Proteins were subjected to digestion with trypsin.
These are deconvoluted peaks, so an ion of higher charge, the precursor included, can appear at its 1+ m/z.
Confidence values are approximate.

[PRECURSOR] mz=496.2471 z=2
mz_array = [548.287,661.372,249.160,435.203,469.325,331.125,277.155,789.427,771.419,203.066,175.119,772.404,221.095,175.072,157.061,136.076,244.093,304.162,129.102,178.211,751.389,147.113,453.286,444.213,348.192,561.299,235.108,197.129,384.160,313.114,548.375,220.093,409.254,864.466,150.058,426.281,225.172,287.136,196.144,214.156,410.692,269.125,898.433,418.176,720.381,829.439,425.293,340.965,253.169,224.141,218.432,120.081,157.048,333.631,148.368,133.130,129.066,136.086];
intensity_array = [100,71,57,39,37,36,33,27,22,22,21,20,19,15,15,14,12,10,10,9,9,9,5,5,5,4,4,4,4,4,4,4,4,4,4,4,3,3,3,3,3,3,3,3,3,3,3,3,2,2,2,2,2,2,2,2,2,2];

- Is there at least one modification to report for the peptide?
  No, none.

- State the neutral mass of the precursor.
  The m/z less the proton mass (1.00728), all multiplied by 2, is 990.480 Da.

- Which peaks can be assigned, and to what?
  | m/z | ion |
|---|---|
| 175.072 | a2 |
| 175.119 | y1 |
| 203.066 | b2 |
| 244.093 | internal DQ |
| 287.136 | y2-NH3 |
| 304.162 | y2 |
| 313.114 | b3-H2O |
| 331.125 | b3 |
| 418.176 | y3-NH3 |
| 435.203 | y3 |
| 444.213 | b4 |
| 548.287 | y4 |
| 661.372 | y5 |
| 771.419 | y6-H2O |
| 772.404 | y6-NH3 |
| 789.427 | y6 |

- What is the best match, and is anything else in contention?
  #1 SDQILMER [0.99]

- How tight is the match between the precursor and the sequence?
  The mass error is -0.8 ppm, as the calculated m/z is 496.2475.

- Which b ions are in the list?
  b2, b3 and b4.

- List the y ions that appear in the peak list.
  y1, y2, y3, y4, y5 and y6.

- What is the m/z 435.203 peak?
  Identity of m/z 435.203: y3 - the last 3 residues (MER), charge 1+.